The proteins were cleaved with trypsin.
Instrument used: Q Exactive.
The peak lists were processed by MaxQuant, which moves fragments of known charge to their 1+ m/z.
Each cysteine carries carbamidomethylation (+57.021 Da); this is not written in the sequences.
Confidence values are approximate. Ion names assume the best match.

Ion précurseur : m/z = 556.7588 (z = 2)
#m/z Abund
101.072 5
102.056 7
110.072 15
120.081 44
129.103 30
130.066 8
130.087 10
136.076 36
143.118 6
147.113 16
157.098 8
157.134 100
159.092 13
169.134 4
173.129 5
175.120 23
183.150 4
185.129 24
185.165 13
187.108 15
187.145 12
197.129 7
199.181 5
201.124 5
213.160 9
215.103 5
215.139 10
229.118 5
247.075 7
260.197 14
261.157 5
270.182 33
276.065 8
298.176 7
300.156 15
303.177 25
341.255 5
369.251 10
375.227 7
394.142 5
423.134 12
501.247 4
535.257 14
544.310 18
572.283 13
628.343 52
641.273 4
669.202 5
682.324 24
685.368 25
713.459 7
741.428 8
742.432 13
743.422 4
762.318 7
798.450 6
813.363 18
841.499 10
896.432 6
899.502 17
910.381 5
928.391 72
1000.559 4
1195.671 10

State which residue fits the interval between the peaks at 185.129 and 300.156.
The match is aspartate (D): gap 115.027, residue mass 115.027.

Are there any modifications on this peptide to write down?
None.

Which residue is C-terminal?
K = lysine.

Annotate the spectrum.
y1 (147.11), y2 (260.20), y3 (375.23), y4 (535.26), y5 (682.32), y6 (813.36), y7 (928.39), b2 (185.13), b3 (300.16), y1-H2O (129.10), y1-NH3 (130.09), y7-H2O (910.38), a2 (157.13), int(DMF) (394.14), int(FCD) (423.13), imm(F) (120.08)

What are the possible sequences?
1) AIDMFCDLK (confident, 99%)

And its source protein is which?
Intraflagellar transport protein 122 homolog (Tb10.70.1660, Q38B65), residues 671 to 679.

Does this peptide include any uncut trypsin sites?
The peptide contains none.